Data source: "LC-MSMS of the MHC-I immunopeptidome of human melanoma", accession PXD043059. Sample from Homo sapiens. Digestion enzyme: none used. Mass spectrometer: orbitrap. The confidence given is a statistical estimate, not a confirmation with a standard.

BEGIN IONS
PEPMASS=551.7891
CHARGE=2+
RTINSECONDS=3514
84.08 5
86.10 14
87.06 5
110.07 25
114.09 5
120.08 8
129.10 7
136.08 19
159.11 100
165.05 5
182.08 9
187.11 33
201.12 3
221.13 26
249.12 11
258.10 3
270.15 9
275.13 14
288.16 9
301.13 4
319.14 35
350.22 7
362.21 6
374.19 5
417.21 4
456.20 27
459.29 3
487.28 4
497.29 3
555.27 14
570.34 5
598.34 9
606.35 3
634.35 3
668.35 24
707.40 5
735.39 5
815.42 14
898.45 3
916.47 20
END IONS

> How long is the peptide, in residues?
Peptide length = 9 residues.

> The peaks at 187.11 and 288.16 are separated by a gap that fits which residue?
Peak-to-peak difference 101.05; matches threonine (T), residue mass 101.05.

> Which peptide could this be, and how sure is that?
* SVTFLVHHY (confident, 99%)

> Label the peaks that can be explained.
159.11: a2
319.14: y2
187.11: b2
456.20: y3
221.13: internal-TF-CO
110.07: H immonium
668.35: y5
916.47: y7
136.08: Y immonium
815.42: y6
555.27: y4
86.10: L/I immonium
275.13: internal-HH
249.12: internal-TF
288.16: b3
182.08: y1
270.15: b3-H2O
120.08: F immonium
350.22: internal-LVH
362.21: internal-TFL
374.19: internal-VHH
417.21: b4-H2O
487.28: internal-LVHH
301.13: y2-H2O
201.12: internal-VT
497.29: internal-FLVH
898.45: y7-H2O